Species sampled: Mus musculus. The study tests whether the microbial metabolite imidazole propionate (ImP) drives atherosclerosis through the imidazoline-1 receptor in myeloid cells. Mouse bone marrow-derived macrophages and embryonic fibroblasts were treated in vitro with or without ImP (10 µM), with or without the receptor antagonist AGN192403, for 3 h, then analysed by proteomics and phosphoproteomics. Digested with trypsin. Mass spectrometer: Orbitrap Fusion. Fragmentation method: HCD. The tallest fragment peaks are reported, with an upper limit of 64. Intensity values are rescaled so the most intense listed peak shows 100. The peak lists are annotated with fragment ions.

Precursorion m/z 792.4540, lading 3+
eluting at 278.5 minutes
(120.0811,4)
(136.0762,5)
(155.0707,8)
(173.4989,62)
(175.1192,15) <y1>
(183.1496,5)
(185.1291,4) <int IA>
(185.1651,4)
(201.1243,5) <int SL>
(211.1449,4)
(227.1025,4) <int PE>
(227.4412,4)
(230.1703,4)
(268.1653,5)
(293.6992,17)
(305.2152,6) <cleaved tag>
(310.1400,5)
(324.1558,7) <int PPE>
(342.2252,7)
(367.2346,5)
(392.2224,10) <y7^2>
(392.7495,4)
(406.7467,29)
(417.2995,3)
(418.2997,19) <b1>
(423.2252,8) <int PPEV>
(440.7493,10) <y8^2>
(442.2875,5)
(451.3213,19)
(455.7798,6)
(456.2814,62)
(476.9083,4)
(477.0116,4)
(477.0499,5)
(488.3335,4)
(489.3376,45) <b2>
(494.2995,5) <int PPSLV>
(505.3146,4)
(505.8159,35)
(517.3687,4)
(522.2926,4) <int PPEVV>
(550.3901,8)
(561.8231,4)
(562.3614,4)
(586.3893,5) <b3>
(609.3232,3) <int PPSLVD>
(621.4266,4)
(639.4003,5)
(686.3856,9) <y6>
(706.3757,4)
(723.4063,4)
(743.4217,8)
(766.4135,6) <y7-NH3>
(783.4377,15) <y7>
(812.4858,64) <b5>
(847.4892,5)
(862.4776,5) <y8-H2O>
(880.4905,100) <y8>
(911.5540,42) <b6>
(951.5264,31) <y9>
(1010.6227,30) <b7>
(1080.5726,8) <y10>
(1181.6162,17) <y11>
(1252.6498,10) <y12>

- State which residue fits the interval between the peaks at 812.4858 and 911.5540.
  With a residue mass of 99.0684, valine (V) matches the gap of 99.0682.

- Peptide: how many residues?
  It has 20 residues.

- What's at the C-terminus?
  It is arginine (R).

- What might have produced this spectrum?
  [+304.2071]-LAPPEVVIATEAPPPSLVDR [very strong, 99%]

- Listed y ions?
  y1, y6, y7, y8, y9, y10, y11 and y12.